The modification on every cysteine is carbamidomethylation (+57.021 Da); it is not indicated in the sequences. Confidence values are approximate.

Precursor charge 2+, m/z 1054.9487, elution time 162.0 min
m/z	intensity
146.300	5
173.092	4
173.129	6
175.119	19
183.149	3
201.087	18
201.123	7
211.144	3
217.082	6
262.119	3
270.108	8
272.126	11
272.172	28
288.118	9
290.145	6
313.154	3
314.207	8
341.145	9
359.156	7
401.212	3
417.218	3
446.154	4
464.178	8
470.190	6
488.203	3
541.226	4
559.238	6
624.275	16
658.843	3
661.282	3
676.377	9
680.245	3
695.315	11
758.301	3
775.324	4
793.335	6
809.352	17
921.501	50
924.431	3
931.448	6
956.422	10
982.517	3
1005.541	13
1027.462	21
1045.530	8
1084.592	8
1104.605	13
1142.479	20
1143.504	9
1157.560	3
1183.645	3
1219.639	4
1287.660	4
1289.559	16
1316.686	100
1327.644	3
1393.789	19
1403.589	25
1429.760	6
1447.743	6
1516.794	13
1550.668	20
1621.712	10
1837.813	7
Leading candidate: AEASEAFNFDAFNAGNYDR, confident
Modified residues: none | Calculated monoisotopic mass: 2107.8872 Da | Precursor mass error: -2.0 ppm | Share of listed intensity explained: 41% | Cleavages seen: 15 of 18 | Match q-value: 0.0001 | Order not shown by the fragments: A1-E2, G15-Y17
Fragment annotation:
| m/z | ion |
|---|---|
| 1403.589 | y12 |
| 1027.462 | y9 |
| 1550.668 | y13 |
| 1142.479 | y10 |
| 175.119 | y1 |
| 201.087 | b2 |
| 809.352 | y7 |
| 624.275 | y5 |
| 1289.559 | y11 |
| 695.315 | y6 |
| 272.126 | b3 |
| 1621.712 | y14 |
| 956.422 | y8 |
| 288.118 | internal EAS |
| 341.145 | b4-H2O |
| 270.108 | internal EAS-H2O |
| 359.156 | b4 |
| 559.238 | b6 |
| 470.190 | b5-H2O |
| 290.145 | y2 |
| 541.226 | b6-H2O |
| 173.092 | a2 |
| 488.203 | b5 |

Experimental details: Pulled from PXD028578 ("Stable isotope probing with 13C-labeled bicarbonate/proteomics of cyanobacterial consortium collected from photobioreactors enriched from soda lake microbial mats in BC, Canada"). The sample: organism: cyanobacterial consortium (Candidatus Phormidium alkaliphilum with heterotrophic bacteria); material: cell pellet; treatment: 13C-bicarbonate (2% 13C); setting: stirred photobioreactor, 16:8 h light:dark. The enzyme used for digestion was trypsin. Spectra from Q Exactive, fragmentation method HCD.